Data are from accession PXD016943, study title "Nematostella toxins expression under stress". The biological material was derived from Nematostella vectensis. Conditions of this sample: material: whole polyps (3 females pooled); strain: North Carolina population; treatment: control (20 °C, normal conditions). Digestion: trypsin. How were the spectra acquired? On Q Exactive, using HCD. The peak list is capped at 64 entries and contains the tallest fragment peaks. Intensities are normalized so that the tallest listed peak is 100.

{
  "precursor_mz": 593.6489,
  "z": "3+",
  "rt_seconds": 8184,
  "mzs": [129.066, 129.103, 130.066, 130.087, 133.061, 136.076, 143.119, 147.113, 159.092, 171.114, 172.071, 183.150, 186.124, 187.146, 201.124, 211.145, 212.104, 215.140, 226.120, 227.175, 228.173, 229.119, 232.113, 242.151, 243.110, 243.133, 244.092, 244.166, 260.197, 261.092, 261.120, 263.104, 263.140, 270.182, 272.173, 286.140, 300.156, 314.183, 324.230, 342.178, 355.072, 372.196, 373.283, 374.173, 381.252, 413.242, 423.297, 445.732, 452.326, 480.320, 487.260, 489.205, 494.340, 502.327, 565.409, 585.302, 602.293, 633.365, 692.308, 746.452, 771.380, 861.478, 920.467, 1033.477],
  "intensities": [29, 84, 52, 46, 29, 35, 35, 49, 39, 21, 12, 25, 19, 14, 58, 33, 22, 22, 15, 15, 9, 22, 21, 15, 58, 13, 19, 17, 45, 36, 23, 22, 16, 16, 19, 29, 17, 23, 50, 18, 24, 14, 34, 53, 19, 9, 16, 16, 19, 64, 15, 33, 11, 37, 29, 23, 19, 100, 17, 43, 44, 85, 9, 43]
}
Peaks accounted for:
| m/z | ion |
|---|---|
| 147.11 | y1 |
| 260.20 | y2 |
| 373.28 | y3 |
| 187.15 | y3++ |
| 502.33 | y4 |
| 633.37 | y5 |
| 746.45 | y6 |
| 861.48 | y7 |
| 129.07 | b2 |
| 243.11 | b3 |
| 342.18 | b4 |
| 585.30 | b6 |
| 771.38 | b7 |
| 1033.48 | b9 |
| 129.10 | y1-H2O |
| 130.09 | y1-NH3 |
| 314.18 | a4 |
| 374.17 | internal-IME |
| 487.26 | internal-IMEL |
| 489.21 | internal-DIME |
| 159.09 | imm(W) |
Call: AGNVKDWFDIMELIK (0.99)
Mods: none
Bond coverage: 12 of 14
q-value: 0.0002
Source protein: MACPF domain-containing protein (NEMVEDRAFT_v1g196263, A7RF41)
Position in protein: 1072-1086
Measured neutral mass: 1777.925 Da
Residues the ladder does not order: A1-G2, K5-D6